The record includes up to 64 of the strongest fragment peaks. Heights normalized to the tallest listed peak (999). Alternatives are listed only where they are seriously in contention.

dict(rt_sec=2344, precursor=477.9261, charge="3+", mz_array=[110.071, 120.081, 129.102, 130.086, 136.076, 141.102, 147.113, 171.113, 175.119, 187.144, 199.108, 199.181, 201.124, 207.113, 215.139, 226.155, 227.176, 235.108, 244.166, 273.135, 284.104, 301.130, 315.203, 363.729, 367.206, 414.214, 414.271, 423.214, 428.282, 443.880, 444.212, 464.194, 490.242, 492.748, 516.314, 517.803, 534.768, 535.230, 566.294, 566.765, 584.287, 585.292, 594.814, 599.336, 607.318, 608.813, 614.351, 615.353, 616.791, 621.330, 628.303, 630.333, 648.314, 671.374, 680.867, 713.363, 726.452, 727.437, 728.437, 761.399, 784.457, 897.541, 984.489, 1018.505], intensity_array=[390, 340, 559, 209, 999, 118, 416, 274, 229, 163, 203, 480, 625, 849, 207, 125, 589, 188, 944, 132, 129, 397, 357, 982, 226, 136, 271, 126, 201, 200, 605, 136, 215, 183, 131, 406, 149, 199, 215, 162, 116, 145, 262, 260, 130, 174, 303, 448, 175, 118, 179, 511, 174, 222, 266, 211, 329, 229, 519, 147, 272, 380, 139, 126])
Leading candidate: AYYHLLEQVAPK
P(correct): 99%
Chemical formula: C68H102N16O18
Precursor error: +0.5 ppm
Intensity explained: 42%
Bond coverage: 10 of 11
Stretches of unproven order: E7-Q8
Fragment assignments: 136.076: Y immonium, 244.166: y_2, 207.113: a_2, 129.102: y_1-H2O, 147.113: y_1, 517.803: y_9 2+, 110.071: H immonium, 897.541: y_8, 315.203: y_3, 784.457: y_7, 414.271: y_4, 680.867: y_11 2+, 599.336: y_10 2+, 671.374: y_6, 130.086: y_1-NH3, 535.230: b_4, 235.108: b_2, 648.314: b_5, 761.399: b_6, 414.214: YHL internal, 464.194: YYH internal, 1018.505: b_8, 226.155: y_2-H2O

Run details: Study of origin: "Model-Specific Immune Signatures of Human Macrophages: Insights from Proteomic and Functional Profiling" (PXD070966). This sample is of Homo sapiens origin. The sample: material: PBMC-derived macrophages; treatment: untreated; time: 48 h; medium: RPMI-1640 with 5% human serum and M-CSF. Peptides were generated by digestion with trypsin. Acquisition: HCD on Orbitrap Exploris 480.